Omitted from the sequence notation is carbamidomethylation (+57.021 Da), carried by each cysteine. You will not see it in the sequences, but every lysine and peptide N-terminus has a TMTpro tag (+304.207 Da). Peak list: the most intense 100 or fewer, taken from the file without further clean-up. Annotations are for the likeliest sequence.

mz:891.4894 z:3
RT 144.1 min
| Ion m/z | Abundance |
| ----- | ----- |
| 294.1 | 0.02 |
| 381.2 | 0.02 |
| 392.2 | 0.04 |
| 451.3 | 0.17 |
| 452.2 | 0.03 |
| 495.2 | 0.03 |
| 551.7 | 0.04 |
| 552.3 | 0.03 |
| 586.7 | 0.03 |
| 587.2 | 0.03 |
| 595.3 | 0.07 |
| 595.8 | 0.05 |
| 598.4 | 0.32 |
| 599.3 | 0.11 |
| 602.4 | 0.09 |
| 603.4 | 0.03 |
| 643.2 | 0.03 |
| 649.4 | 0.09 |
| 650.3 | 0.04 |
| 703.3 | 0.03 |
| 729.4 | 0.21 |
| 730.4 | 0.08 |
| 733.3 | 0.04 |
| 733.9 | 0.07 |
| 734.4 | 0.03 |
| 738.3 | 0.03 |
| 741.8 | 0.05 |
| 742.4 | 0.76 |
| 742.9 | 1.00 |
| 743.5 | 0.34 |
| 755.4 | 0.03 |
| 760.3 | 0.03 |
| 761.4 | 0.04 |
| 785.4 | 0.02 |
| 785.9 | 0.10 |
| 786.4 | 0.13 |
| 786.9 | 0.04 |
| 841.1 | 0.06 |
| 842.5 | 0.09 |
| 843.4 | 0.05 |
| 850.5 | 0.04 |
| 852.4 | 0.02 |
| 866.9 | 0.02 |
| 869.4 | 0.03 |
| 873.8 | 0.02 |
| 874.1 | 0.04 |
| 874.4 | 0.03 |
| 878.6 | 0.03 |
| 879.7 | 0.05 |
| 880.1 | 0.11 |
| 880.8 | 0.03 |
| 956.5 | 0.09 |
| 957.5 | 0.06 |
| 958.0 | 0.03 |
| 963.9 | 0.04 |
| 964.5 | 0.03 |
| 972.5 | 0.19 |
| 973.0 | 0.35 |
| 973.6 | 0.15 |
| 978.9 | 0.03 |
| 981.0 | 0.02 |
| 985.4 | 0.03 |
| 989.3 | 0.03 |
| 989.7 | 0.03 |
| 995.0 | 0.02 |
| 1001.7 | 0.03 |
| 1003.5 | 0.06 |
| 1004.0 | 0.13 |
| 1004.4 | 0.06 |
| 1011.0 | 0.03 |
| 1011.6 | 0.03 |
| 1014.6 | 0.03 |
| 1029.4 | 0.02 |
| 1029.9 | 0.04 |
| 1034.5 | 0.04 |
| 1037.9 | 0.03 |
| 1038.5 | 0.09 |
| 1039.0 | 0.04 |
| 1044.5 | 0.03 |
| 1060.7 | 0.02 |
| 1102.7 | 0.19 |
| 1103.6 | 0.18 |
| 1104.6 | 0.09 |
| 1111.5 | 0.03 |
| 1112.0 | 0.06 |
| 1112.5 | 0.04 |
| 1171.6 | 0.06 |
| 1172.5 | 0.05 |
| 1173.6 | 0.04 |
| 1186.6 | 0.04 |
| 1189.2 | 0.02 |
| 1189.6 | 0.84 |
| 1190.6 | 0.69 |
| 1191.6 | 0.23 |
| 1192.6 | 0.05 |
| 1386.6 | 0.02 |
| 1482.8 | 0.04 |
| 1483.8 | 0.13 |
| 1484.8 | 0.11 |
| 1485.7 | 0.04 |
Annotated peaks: y1 +K (451.3), y2 +F (598.4), y3 +M (729.4), y5 +NL (956.5), y6 +F (1103.6), y7 +S (1190.6), y10 +PPV (1483.8), y10^2 (742.9), y11^2 +S (786.4), b1 +S (392.2), b3 +PI (602.4), b4 +T (703.3), b5 +G (760.3), b6 +N (874.4), b9 +DLS (1189.6), b9^2 (595.3), b12 +PPV (1482.8), b16^2 (973.0), b17^2 +M (1038.5), b9-H2O (1171.6), y4 or y12^2 (842.5), b8 or b18-H2O^2 (1102.7), y1 13C (452.2), y2 13C (599.3), b3 13C (603.4), y3 13C (730.4), y5 13C (957.5), y6 13C (1104.6), b9-H2O 13C (1172.5), y7 13C (1191.6), y10 13C (1484.8)
Candidate peptides:
* SPITGNDLSPPVSFNLMFK (confident, 99%)
Modified residues: only the fixed ones; Chemical formula: C110[13C]14H196N24[15N]4O34S; Calculated monoisotopic mass: 2671.4541 Da; Precursor error: -2.9 ppm; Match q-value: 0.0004; Observed mass: 2671.446 Da; Order not shown by the fragments: P2-I3, D7-L8, P10-V12, N15-L16

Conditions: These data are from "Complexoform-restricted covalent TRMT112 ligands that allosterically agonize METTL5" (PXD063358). Sample species: Homo sapiens. Sample details: strain: Ramos; material: cells; extract: streptavidin enrichment of probe-labelled proteins (protein-directed ABPP); method: TMT multiplex, MS3, Orbitrap; multiplexed conditions: DMSO or competitors FWG-1A, FWG-1B, FWG-2A, FWG-2B (50 µM, 3 h) followed by alkyne probes FWG-3A, FWG-3B, FWG-4A, FWG-4B (10 µM, 1 h); fraction: 10. Enzyme: trypsin. Method used for fragmentation: CID. Fragment masses are of low resolution, good to about 0.5 m/z.